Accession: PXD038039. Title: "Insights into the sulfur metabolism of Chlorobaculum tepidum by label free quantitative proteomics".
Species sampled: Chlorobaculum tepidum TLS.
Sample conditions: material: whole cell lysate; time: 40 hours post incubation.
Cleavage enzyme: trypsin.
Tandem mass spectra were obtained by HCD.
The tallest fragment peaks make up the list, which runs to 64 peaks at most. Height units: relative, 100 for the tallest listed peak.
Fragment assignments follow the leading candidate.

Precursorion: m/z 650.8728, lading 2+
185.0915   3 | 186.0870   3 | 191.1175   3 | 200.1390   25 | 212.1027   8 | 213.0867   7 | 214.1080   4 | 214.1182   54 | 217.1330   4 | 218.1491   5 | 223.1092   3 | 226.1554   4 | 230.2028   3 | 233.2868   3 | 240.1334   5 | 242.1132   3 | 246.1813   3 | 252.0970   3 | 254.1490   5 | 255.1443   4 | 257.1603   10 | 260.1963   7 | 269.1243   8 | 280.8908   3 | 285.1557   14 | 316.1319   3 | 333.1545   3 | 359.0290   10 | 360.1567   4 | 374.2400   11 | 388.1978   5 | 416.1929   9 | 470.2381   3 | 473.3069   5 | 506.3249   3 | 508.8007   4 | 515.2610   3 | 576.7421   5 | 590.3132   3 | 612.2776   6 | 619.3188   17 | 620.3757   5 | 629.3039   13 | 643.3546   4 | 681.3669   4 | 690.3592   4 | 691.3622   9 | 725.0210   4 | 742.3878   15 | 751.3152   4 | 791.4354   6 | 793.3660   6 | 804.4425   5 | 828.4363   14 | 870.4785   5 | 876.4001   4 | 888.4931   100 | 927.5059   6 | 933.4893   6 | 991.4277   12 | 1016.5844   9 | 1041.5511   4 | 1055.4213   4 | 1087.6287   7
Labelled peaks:
ion	m/z
AK internal	200.1390
b3	214.1182
KP internal	226.1554
a4	257.1603
y2	260.1963
PGN internal	269.1243
b4	285.1557
y3	374.2400
PGNF internal	416.1929
y4	473.3069
y9(2+)	508.8007
PGNFV internal	515.2610
y5	620.3757
PGNFVN internal	629.3039
b8	681.3669
y7	791.4354
b9	828.4363
y8	888.4931
b10	927.5059
y9	1016.5844
b11	1041.5511
y10	1087.6287
What it could be:
#1 AAAAKPGNFVNIK (confidence 0.99)
Mods: none | Elemental formula: C59H97N17O16 | Monoisotopic mass: 1299.7299 Da | Share of listed intensity explained: 60% | Neutral mass: 1299.731 Da | Specificity: one end was not made by the enzyme | Order not fixed by the main ion series: G7-N8, I12-K13